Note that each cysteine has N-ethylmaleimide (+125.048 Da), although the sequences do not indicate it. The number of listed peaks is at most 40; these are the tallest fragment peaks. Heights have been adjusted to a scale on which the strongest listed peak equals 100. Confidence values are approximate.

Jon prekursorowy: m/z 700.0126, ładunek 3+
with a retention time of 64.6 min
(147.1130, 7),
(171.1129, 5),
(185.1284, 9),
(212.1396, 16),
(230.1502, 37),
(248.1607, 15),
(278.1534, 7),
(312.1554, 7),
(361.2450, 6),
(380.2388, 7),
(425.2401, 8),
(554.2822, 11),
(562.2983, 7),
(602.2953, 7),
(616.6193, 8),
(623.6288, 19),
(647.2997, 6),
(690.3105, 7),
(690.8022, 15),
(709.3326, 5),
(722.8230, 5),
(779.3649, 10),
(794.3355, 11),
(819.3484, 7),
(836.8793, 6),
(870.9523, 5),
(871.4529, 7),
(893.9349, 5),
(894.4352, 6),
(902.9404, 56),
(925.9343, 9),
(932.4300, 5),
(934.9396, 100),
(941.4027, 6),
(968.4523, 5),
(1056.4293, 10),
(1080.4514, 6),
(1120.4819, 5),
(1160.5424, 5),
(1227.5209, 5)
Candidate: TKPVDLHM[Oxidation]VELMEM[Oxidation]QHK
Est. probability: 0.65
Competing matches: TKPVDLHM[Oxidation]VELM[Oxidation]EMQHK (0.30)
Positional isomers that this scan does not fully resolve.
Species: Drosophila melanogaster | Precursor neutral mass: 2097.016 Da
Annotation (top candidate):
(147.1130, 7) = y1,
(171.1129, 5) = none,
(185.1284, 9) = none,
(212.1396, 16) = b2-H2O,
(230.1502, 37) = b2,
(248.1607, 15) = none,
(278.1534, 7) = none,
(312.1554, 7) = PVD internal,
(361.2450, 6) = none,
(380.2388, 7) = none,
(425.2401, 8) = PVDL internal,
(554.2822, 11) = none,
(562.2983, 7) = PVDLH internal,
(602.2953, 7) = none,
(616.6193, 8) = none,
(623.6288, 19) = y15+++,
(647.2997, 6) = none,
(690.3105, 7) = none,
(690.8022, 15) = none,
(709.3326, 5) = PVDLHM[Oxidation] internal,
(722.8230, 5) = y11++,
(779.3649, 10) = y12++,
(794.3355, 11) = none,
(819.3484, 7) = y6,
(836.8793, 6) = y13++,
(870.9523, 5) = none,
(871.4529, 7) = none,
(893.9349, 5) = none,
(894.4352, 6) = none,
(902.9404, 56) = y15-CH4SO++,
(925.9343, 9) = y15-H2O++,
(932.4300, 5) = y7,
(934.9396, 100) = y15++,
(941.4027, 6) = none,
(968.4523, 5) = none,
(1056.4293, 10) = none,
(1080.4514, 6) = none,
(1120.4819, 5) = none,
(1160.5424, 5) = y9,
(1227.5209, 5) = none

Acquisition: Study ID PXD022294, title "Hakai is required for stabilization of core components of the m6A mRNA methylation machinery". The sample was prepared from Drosophila melanogaster. Sample details: strain: S2R+; material: cells; silac mix: Hakai knockdown (heavy) vs lacZ control knockdown (light), forward. Proteins were digested with trypsin. For these measurements the instrument was Q Exactive Plus and fragmentation was done by HCD.